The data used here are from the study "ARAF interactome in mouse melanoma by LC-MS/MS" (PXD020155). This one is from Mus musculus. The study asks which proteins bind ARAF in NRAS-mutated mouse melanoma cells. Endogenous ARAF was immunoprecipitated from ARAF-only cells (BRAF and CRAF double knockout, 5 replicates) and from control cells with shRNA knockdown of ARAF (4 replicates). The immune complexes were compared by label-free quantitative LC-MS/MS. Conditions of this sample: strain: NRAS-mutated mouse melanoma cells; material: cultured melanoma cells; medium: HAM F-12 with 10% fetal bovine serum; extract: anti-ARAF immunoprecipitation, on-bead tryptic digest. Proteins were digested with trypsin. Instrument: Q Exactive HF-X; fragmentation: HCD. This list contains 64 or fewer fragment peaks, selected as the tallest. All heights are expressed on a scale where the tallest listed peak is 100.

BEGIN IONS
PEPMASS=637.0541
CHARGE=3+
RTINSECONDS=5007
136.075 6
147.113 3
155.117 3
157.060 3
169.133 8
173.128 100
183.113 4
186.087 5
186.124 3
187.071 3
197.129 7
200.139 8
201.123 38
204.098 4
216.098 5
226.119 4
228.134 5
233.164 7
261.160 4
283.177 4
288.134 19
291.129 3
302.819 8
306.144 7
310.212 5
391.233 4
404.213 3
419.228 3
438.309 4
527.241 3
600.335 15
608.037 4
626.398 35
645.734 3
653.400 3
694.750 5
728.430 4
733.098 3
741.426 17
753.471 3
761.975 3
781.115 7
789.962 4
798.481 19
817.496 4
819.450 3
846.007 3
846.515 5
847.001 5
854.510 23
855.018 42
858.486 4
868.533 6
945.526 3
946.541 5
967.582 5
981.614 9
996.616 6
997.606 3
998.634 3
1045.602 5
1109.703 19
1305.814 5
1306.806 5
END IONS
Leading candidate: TVIGSVLLRELKPVLSQG (0.90)
Elemental formula: C86H153N23O25 | Calculated mass: 1908.1408 Da | Intensity explained: 50% | Species: Mus musculus | Order not shown by the fragments: T1-V2, G4-L11, P13-V14, Q17-G18
Matched peaks: 204.098 = y2; 291.129 = y3; 404.213 = y4; 600.335 = y6; 728.430 = y7; 798.481 = y15++; 855.018 = y16++; 201.123 = b2; 753.471 = b14++; 186.087 = y2-H2O; 187.071 = y2-NH3; 789.962 = y15-NH3++; 846.007 = y16-H2O++; 183.113 = b2-H2O; 173.128 = a2; 169.133 = internal PV-CO; 197.129 = internal PV; 216.098 = internal SQ; 310.212 = internal PVL; 438.309 = internal LKPV; 846.515 = y16-H2O++ isotope